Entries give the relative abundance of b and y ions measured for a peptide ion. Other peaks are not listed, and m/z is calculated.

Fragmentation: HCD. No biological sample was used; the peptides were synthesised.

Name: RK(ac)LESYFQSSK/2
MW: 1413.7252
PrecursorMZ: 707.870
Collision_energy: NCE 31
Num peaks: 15
147.113 55 y1
234.145 51 y2
321.177 64 y3
440.298 5 b3
449.235 16 y4
483.756 4 b7++
569.341 18 b4
596.304 8 y5
656.373 29 b5
819.436 100 b6
846.399 8 y7
966.504 89 b7
1094.563 89 b8
1181.595 31 b9
1268.627 26 b10

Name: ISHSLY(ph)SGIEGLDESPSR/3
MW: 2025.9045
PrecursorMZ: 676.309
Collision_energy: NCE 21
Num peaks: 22
175.119 6 y1
359.204 25 y3
402.198 7 y7++
430.709 7 y8++
446.236 36 y4
495.230 30 y9++
519.736 19 b9++
575.278 36 y5
584.258 57 b10++
612.768 60 b11++
669.310 31 b12++
690.305 100 y6
726.824 22 b13++
791.345 18 b14++
803.389 19 y7
834.861 7 b15++
860.411 62 y8
925.382 36 b8
989.453 25 y9
1038.466 36 b9
1167.508 22 b10
1224.530 23 b11

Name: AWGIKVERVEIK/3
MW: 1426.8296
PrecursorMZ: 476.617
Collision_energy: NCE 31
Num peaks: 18
147.113 28 y1
258.124 17 b2
260.197 20 y2
315.145 5 b3
322.708 1 y5++
436.764 3 y7++
470.772 2 b8++
488.308 4 y4
500.811 21 y8++
557.353 6 y9++
584.827 19 b10++
585.864 100 y10++
641.369 4 b11++
644.409 3 y5
678.904 15 y11++
773.452 5 y6
872.520 8 y7
1000.615 3 y8

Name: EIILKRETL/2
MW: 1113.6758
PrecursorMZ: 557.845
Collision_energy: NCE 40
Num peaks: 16
132.102 5 y1
233.150 2 y2
243.134 36 b2
323.698 4 y5++
356.218 4 b3
377.253 1 b6++
380.240 9 y6++
436.782 12 y7++
469.302 2 b4
492.298 5 b8++
493.324 2 y8++
518.293 19 y4
646.388 61 y5
759.472 100 y6
872.556 69 y7
985.640 3 y8

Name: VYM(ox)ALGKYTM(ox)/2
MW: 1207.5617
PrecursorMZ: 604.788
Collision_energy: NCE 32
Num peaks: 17
166.053 49 y1
263.139 43 b2
267.101 33 y2
410.174 34 b3
430.164 21 y3
473.722 12 y8++
481.212 17 b4
555.254 13 y9++
558.259 15 y4
594.296 4 b5
615.281 100 y5
651.317 2 b6
728.365 59 y6
799.402 96 y7
942.475 4 b8
946.437 36 y8
1109.501 4 y9

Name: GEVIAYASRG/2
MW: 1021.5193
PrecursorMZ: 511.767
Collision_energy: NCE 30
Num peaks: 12
187.071 36 b2
232.140 1 y2
286.140 51 b3
319.172 7 y3
369.201 2 y7++
390.210 18 y4
399.224 6 b4
470.261 3 b5
553.273 56 y5
624.310 100 y6
737.394 52 y7
836.462 11 y8

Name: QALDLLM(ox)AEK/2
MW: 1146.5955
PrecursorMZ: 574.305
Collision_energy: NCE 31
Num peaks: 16
147.113 27 y1
200.103 37 b2
276.155 9 y2
313.187 16 b3
347.193 33 y3
360.702 4 y6++
428.214 4 b4
474.757 8 y8++
494.228 54 y4
541.298 1 b5
607.312 87 y5
720.396 86 y6
835.423 100 y7
948.507 65 y8
1001.497 3 b9
1019.544 14 y9

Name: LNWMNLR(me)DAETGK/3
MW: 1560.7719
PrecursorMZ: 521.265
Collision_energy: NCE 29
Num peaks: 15
147.113 4 y1
204.134 6 y2
228.134 18 b2
305.182 10 y3
395.706 2 y7++
414.214 2 b3
505.262 4 y5
509.270 19 y9++
574.790 40 y10++
620.289 2 y6
667.830 100 y11++
724.851 57 y12++
790.405 2 y7
1017.532 4 y9
1148.573 2 y10

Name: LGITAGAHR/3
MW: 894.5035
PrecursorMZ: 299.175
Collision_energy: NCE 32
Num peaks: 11
156.593 7 y2++
171.113 26 b2
175.119 56 y1
192.111 3 y3++
220.622 14 y4++
256.140 11 y5++
312.178 16 y2
383.215 13 y3
440.236 100 y4
511.274 65 y5
612.321 84 y6

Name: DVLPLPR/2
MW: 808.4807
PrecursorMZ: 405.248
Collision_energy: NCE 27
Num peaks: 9
175.119 3 y1
215.103 38 b2
241.658 18 y4++
272.172 7 y2
298.200 6 y5++
328.187 3 b3
385.256 4 y3
482.309 100 y4
595.393 23 y5

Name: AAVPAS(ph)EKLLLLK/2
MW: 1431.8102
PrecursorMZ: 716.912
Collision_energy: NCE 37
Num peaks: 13
143.081 73 b2
147.113 100 y1
242.150 25 b3
260.197 81 y2
373.281 35 y3
486.365 39 y4
596.341 56 y10++
599.449 39 y5
645.875 7 y11++
727.544 26 y6
856.587 20 y7
1023.585 6 y8
1191.675 20 y10

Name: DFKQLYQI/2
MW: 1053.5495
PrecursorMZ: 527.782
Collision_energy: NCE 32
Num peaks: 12
132.102 58 y1
260.132 3 b4++
260.160 25 y2
263.103 9 b2
391.198 18 b3
398.205 3 b6++
423.224 8 y3
519.256 39 b4
632.340 100 b5
792.461 21 y6
795.404 45 b6
923.462 11 b7

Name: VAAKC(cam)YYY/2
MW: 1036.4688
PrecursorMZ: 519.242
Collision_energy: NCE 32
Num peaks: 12
171.113 24 b2
182.081 100 y1
242.150 3 b3
345.145 13 y2
370.245 4 b4
530.276 10 b5
668.238 3 y4
693.339 31 b6
796.333 6 y5
856.402 11 b7
867.371 17 y6
938.408 11 y7

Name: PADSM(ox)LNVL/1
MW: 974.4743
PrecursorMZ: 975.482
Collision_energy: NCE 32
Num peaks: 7
169.097 11 b2
284.124 77 b3
371.156 50 b4
518.192 89 b5
631.276 100 b6
745.319 91 b7
844.387 63 b8